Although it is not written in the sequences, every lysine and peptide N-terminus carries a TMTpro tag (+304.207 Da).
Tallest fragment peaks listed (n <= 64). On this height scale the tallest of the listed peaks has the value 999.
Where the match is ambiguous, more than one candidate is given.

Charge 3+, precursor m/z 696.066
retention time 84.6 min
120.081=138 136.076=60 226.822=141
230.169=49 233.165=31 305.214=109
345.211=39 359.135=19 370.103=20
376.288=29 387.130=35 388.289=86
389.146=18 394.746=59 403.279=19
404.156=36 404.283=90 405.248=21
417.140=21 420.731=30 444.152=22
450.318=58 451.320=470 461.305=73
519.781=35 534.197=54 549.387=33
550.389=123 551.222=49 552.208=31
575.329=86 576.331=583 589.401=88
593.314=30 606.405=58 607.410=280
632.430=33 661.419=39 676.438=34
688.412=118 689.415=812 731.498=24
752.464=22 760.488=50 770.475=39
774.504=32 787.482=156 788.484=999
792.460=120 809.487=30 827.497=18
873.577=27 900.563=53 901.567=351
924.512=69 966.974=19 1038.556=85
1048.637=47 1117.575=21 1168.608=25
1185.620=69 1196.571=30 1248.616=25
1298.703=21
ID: unidentified

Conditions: The peptides come from proteins digested with trypsin. The spectra were recorded on Orbitrap Fusion Lumos.